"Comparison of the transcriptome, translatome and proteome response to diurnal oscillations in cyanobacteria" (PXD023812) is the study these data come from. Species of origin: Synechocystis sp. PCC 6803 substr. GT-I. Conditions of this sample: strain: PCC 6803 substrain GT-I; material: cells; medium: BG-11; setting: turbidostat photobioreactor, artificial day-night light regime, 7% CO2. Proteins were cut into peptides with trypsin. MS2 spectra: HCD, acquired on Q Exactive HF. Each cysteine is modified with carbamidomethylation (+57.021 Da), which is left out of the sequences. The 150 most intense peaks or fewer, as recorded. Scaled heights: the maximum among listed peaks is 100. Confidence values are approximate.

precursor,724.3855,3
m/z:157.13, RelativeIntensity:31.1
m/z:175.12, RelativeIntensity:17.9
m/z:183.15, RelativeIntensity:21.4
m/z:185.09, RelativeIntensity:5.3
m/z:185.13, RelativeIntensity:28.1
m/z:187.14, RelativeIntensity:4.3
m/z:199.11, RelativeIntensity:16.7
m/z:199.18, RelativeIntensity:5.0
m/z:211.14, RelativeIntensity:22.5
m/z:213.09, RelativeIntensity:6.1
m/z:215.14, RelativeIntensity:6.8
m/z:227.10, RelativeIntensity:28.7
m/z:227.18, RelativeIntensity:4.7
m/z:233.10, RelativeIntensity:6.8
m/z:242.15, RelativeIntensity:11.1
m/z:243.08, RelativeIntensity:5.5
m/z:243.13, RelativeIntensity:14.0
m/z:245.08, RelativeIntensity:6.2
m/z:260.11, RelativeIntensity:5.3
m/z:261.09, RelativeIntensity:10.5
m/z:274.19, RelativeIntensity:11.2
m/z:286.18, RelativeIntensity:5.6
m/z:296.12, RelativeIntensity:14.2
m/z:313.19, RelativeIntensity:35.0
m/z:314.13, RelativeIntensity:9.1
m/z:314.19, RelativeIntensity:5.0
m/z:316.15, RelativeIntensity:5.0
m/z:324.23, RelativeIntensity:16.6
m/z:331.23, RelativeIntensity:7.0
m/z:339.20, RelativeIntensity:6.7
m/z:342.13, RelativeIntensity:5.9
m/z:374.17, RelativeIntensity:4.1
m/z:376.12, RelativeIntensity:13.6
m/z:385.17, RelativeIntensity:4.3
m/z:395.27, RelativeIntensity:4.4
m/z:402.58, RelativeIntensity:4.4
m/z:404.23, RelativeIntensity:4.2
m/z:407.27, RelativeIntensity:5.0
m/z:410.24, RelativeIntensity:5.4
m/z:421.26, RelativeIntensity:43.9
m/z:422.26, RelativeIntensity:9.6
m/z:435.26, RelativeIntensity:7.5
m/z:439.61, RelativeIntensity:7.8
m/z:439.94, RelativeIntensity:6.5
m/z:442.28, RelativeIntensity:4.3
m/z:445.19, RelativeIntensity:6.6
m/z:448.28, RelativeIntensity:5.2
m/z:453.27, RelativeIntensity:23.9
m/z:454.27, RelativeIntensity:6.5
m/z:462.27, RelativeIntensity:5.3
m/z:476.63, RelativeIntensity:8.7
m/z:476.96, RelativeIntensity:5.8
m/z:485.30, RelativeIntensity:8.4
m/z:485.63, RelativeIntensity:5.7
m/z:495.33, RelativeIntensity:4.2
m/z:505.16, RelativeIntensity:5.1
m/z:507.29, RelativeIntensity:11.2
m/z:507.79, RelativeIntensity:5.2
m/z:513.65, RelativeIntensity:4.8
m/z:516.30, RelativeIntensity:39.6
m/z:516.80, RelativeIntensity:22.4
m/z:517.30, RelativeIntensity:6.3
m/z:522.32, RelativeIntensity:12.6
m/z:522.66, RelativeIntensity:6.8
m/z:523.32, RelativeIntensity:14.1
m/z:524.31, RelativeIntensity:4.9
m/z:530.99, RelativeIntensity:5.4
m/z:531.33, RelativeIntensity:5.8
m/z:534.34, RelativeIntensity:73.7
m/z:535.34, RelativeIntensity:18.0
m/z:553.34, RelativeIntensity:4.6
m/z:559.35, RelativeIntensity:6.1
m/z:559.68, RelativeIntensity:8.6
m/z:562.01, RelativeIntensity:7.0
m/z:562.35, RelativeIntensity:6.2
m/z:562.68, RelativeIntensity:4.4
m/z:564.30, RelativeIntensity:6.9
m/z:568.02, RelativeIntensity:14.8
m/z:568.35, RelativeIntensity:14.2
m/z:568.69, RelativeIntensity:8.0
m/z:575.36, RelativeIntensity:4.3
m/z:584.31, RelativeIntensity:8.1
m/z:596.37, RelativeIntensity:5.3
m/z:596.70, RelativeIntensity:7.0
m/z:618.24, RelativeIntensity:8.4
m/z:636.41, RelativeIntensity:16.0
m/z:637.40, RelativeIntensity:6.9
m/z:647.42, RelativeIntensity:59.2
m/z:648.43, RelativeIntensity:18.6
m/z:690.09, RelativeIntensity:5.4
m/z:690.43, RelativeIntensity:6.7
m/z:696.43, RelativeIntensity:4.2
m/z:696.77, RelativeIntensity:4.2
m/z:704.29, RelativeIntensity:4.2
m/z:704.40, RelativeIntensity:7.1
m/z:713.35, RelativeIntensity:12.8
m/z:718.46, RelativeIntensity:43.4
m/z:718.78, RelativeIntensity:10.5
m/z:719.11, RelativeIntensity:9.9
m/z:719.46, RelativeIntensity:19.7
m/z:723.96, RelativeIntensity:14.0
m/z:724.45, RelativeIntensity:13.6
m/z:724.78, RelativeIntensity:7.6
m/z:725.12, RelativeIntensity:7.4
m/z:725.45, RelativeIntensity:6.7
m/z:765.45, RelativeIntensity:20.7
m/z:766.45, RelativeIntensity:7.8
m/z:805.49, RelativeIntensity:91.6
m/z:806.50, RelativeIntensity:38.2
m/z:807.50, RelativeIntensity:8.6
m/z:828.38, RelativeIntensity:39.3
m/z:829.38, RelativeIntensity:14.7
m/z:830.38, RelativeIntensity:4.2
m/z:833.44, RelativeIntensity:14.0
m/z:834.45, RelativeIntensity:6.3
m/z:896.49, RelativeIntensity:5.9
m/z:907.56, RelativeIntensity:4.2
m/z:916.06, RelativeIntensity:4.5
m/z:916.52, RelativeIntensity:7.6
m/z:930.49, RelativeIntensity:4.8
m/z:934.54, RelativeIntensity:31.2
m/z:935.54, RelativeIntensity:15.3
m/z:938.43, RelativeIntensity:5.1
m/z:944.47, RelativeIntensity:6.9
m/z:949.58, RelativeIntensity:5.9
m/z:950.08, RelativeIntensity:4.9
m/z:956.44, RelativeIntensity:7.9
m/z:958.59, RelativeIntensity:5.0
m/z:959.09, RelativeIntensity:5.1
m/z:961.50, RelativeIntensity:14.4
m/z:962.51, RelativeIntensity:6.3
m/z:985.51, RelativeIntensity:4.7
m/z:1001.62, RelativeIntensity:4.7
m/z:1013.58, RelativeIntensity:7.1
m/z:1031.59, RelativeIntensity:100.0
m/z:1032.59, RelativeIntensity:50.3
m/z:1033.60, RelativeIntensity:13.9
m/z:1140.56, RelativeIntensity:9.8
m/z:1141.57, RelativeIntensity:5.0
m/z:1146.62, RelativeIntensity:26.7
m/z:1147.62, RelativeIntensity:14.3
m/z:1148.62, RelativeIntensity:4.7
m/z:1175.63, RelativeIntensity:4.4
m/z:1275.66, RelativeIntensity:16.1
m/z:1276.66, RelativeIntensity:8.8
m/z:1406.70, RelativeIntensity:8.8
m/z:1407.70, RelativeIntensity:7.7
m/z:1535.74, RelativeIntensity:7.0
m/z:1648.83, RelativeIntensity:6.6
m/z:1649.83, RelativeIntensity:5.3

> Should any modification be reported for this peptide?
Modifications to report: none.

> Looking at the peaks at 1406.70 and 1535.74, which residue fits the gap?
The gap is 129.04, which matches glutamate (E), residue mass 129.04.

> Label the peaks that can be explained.
  175.12 y1 +R
  274.19 y2 +V
  421.26 y3 +F
  534.34 y4 +I
  647.42 y5 +I
  718.46 y6 +A
  805.49 y7 +S
  934.54 y8 +E
  1031.59 y9 +P
  516.30 y9^2
  1146.62 y10 +D
  1275.66 y11 +E
  1406.70 y12 +M
  1535.74 y13 +E
  1648.83 y14 +L
  185.13 b2 +AL
  313.19 b3 +Q
  410.24 b4 +P
  523.32 b5 +I
  636.41 b6 +L
  765.45 b7 +E
  896.49 b8 +M
  1140.56 b10 +ED
  404.23 y3-NH3
  916.52 y8-H2O
  1013.58 y9-H2O
  507.29 y9-H2O^2
  157.13 a2
  495.33 a5
  183.15 int PI-CO
  185.09 int DP-CO
  199.11 int PE-CO
  199.18 int IL-CO
  211.14 int PI
  213.09 int DP
  215.14 int LE-CO
  227.10 int PE
  227.18 int IL
  233.10 int EM-CO
  242.15 int LQ
  243.08 int EM-H2O
  243.13 int LE
  245.08 int ED
  261.09 int EM
  296.12 int PES-H2O
  314.13 int PES
  324.23 int PIL
  339.20 int LQP
  342.13 int EDP
  374.17 int LEM
  376.12 int MED
  385.17 int PESA
  453.27 int PILE
  505.16 int EMED
  584.31 int PILEM
  713.35 int PILEME
  314.19 b3 13C
  422.26 y3 13C
  454.27 int PILE 13C
  507.79 y9-H2O^2 13C
  516.80 y9^2 13C
  517.30 y9^2 13C2
  535.34 y4 13C
  648.43 y5 13C
  719.46 y6 13C
  766.45 b7 13C
  806.50 y7 13C
  807.50 y7 13C2
  935.54 y8 13C
  1032.59 y9 13C
  1033.60 y9 13C2
  1141.57 b10 13C
  1147.62 y10 13C
  1148.62 y10 13C2
  1276.66 y11 13C
  1407.70 y12 13C
  1649.83 y14 13C

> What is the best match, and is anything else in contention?
ALQPILEMEDPESAIIFVR (confidence 0.99)

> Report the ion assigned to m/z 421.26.
The ion y3 accounts for m/z 421.26: the last 3 residues (FVR), charge 1+.

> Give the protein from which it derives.
RNA helicase CrhR (crhR, Q55804), residues 235 to 253.

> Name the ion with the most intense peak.
The peak at m/z 1031.59 is y9: the last 9 residues (PESAIIFVR), charge 1+.